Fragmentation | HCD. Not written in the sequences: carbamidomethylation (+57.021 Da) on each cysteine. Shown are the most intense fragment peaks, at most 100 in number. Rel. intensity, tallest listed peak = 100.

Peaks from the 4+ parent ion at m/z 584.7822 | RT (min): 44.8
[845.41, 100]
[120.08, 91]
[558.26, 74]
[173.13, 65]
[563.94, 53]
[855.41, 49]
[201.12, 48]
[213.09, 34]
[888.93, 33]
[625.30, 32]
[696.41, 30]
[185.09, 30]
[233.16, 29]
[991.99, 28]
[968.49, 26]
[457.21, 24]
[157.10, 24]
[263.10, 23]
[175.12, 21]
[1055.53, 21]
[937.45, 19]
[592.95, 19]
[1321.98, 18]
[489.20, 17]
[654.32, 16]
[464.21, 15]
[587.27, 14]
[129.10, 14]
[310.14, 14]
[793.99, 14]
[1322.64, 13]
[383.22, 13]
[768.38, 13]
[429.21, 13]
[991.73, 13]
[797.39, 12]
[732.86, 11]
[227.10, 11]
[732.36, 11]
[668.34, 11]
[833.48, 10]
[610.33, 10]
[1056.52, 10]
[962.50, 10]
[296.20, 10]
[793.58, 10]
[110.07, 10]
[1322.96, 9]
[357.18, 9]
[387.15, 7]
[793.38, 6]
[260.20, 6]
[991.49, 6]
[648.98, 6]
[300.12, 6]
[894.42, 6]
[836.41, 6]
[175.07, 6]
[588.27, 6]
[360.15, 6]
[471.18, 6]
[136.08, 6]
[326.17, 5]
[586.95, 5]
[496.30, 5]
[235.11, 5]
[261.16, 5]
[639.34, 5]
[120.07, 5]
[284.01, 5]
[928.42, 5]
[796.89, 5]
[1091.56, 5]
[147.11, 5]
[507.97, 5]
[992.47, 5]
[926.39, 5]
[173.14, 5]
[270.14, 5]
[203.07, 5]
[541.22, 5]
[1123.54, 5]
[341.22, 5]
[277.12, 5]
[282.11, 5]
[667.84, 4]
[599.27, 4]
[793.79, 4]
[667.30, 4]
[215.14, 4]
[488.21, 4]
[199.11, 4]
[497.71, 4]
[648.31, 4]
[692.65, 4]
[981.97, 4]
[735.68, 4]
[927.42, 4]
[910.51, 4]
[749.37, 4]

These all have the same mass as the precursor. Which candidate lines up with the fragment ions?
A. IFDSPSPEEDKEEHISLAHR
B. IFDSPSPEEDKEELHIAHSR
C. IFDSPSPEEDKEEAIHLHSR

A

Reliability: firm
What each peak is:
y1+ 175.12
y3+ 383.22
y4+ 496.30
y6+ 696.41
y7+ 833.48
y8+ 962.50
y9+ 1091.56
y10++ 610.33
y11++ 667.84
y12++ 732.36
y13++ 796.89
y14++ 845.41
y14+++ 563.94
y15++ 888.93
y15+++ 592.95
y16++ 937.45
y16+++ 625.30
y17+++ 654.32
y18+++ 692.65
b2+ 261.16
y14-H2O++ 836.41
a2+ 233.16
internal-DSP-H2O 282.11
internal-DSP 300.12
internal-DSPS 387.15
H immonium 110.07
F immonium 120.08
y12++ iso1 732.86